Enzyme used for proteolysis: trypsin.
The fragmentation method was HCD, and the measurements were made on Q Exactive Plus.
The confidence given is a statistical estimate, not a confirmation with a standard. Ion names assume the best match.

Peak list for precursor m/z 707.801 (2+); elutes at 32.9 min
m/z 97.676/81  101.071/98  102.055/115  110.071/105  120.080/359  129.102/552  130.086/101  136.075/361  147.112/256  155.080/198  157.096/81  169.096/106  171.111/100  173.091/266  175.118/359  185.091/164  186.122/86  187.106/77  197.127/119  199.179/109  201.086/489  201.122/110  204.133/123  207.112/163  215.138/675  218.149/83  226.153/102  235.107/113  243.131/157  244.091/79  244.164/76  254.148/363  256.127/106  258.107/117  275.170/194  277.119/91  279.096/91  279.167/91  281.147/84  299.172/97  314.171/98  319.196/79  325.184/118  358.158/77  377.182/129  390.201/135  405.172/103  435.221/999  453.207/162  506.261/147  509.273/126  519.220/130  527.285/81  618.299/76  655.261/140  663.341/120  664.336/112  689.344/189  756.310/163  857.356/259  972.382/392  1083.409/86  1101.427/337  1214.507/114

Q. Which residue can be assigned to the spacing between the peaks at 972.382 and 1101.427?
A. The spacing of 129.045 matches glutamate (E), whose residue mass is 129.043.

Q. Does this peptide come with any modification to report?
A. Yes, as follows: deamidation on Q2 and deamidation on N5.

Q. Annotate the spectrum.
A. y1 +R 175.118 | y3 +YD 453.207 | y5 +SD 655.261 | y6 +T 756.310 | y7 +T 857.356 | y8 +N[Deamidated] 972.382 | y9 +E 1101.427 | y10 +I 1214.507 | b2 +AQ[Deamidated] 201.086 | b3 +I 314.171 | y9-H2O 1083.409 | a2 173.091 | int IEN[Deamidated] 358.158 | imm. E 102.055 | imm. Y 136.075

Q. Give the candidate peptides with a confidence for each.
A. AQ[Deamidated]IEN[Deamidated]TTSDYDR
Estimated probability: 0.99

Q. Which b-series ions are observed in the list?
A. b2 and b3.

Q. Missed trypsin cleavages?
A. Zero.

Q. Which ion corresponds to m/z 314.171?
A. m/z 314.171 is due to b3, that is, the first 3 residues (AQI), charge 1+.